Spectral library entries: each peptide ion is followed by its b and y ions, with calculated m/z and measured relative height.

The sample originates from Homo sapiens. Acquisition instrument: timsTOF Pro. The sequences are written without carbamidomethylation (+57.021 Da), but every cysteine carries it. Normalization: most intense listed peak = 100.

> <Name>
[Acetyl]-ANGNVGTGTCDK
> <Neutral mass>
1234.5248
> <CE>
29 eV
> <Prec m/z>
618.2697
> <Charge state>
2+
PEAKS
  262.140[46] [y2]
  523.218[77] [y4]
  580.240[76] [y5]
  681.287[53] [y6]
  974.400[100] [b10]
  1008.441[66] [y10]
//

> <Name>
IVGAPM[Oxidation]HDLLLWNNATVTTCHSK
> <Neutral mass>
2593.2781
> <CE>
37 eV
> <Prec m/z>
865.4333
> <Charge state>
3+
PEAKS
  270.181[74] [b3]
  341.218[36] [b4]
  416.703[57] [y7++]
  419.200[73] [b8++]
  467.227[35] [y8++]
  502.745[87] [y9++]
  531.234[26] [y4]
  559.767[53] [y10++]
  588.826[58] [b11++]
  616.788[50] [y11++]
  632.282[58] [y5]
  681.866[36] [b12++]
  709.828[100] [y12++]
  722.365[40] [b7]
  733.330[80] [y6]
  738.887[54] [b13++]
  766.370[68] [y13++]
  795.909[62] [b14++]
  822.912[12] [y14++]
  831.427[72] [b15++]
  832.398[61] [y7]
  837.392[26] [b8]
  881.951[42] [b16++]
  933.446[80] [y8]
  950.476[32] [b9]
  1004.483[42] [y9]
  1005.497[57] [y17++]
  1063.560[93] [b10]
  1118.526[82] [y10]
  1127.541[30] [y19++]
  1176.645[64] [b11]
  1191.570[41] [y21++]
  1232.569[24] [y11]
  1362.724[16] [b12]
//

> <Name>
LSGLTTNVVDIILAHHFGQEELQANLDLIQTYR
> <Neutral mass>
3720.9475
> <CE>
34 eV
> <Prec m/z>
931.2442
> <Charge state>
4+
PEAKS
  338.182[37] [y2]
  371.229[27] [b4]
  439.230[52] [y3]
  567.289[74] [y4]
  667.857[56] [y11++]
  680.373[100] [y5]
  786.436[30] [b8]
  793.457[49] [y6]
  853.441[98] [y14++]
  885.504[36] [b9]
  908.484[31] [y7]
  1021.568[33] [y8]
  1135.611[34] [y9]
  1194.632[47] [b22++]
  1206.648[88] [y10]
  1351.201[45] [b25++]
//

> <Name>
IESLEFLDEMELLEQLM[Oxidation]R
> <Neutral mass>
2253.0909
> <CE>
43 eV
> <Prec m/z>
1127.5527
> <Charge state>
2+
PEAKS
  443.250[100] [b4]
  563.297[84] [y4]
  572.293[87] [b5]
  692.340[69] [y5]
  805.424[82] [y6]
  832.445[76] [b7]
  918.508[77] [y7]
//

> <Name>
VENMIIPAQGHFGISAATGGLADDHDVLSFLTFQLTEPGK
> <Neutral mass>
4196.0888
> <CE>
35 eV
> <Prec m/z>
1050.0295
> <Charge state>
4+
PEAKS
  301.187[71] [y3]
  343.161[100] [b3]
  430.230[53] [y4]
  474.202[32] [b4]
  531.277[73] [y5]
  587.286[65] [b5]
  644.361[47] [y6]
  700.370[60] [b6]
  754.390[83] [b14++]
  919.488[51] [y8]
  996.518[48] [b9]
  1020.536[46] [y9]
  1415.695[67] [b28++]
//

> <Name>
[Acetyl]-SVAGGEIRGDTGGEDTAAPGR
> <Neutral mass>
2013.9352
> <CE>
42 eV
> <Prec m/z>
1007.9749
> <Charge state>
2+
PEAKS
  329.193[86] [y3]
  357.177[50] [b4]
  400.230[57] [y4]
  471.267[100] [y5]
  572.315[60] [y6]
  984.474[56] [b10]
//

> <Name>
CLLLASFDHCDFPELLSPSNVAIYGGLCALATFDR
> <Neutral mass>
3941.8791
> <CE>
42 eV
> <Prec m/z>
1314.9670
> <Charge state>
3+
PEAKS
  437.214[100] [y3]
  609.276[41] [b10++]
  609.299[47] [y5]
  722.383[36] [y6]
  793.420[87] [y7]
  805.428[83] [b7]
  962.983[47] [y18++]
  966.455[68] [b16++]
  1009.971[46] [b17++]
  1066.535[58] [y9]
  1180.578[25] [y11]
  1208.569[26] [b21++]
  1300.630[44] [b23++]
//

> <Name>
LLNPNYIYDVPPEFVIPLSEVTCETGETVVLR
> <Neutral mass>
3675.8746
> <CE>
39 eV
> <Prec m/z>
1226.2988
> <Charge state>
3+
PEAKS
  486.340[61] [y4]
  895.454[77] [y16++]
  1106.552[100] [b9]
  1205.620[43] [b10]
  1236.638[36] [y22++]
//

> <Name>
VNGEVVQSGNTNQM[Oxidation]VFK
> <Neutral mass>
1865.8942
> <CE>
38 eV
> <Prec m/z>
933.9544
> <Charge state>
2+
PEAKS
  271.140[33] [b3]
  400.183[69] [b4]
  499.251[62] [b5]
  540.285[54] [y4]
  598.320[44] [b6]
  668.344[36] [y5]
  726.378[22] [b7]
  782.387[89] [y6]
  813.410[39] [b8]
  870.432[100] [b9]
  1054.499[27] [y9]
  1141.531[31] [y10]
  1269.589[24] [y11]
  1467.726[27] [y13]
//

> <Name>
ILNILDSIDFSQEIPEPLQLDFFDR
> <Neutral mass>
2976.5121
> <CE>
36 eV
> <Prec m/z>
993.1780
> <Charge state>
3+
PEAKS
  341.218[75] [b3]
  437.214[48] [y3]
  454.302[96] [b4]
  470.730[66] [y7++]
  567.386[86] [b5]
  575.798[63] [y9++]
  640.320[39] [y10++]
  682.413[100] [b6]
  688.846[82] [y11++]
  699.310[28] [y5]
  745.388[55] [y12++]
  769.445[40] [b7]
  812.394[38] [y6]
  882.529[42] [b8]
  940.452[56] [y7]
  997.556[45] [b9]
  1144.625[34] [b10]
  1150.589[27] [y9]
  1206.074[86] [y20++]
  1262.616[18] [y21++]
  1279.632[12] [y10]
  1376.684[15] [y11]
  1489.769[14] [y12]
//

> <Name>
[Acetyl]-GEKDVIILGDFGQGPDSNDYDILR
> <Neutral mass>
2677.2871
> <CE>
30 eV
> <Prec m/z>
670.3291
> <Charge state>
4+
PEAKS
  399.224[35] [b7++]
  472.204[50] [b4]
  736.375[100] [b14++]
  941.434[40] [y17++]
  1225.614[50] [y22++]
//

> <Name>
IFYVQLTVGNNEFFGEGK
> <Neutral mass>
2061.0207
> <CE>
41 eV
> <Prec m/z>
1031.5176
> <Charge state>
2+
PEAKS
  204.134[47] [y2]
  390.198[100] [y4]
  424.223[58] [b3]
  523.292[24] [b4]
  651.350[48] [b5]
  927.421[50] [y8]
  964.550[11] [b8]
  1098.485[38] [y10]
  1135.615[28] [b10]
  1197.553[13] [y11]
  1539.744[23] [y14]
//

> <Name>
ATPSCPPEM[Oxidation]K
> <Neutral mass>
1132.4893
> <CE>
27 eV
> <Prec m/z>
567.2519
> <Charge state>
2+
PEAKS
  294.148[93] [y2]
  357.177[93] [b4]
  517.208[81] [b5]
  520.244[12] [y4]
  617.296[100] [y5]
  777.327[76] [y6]
  864.359[14] [y7]
  961.412[59] [y8]
//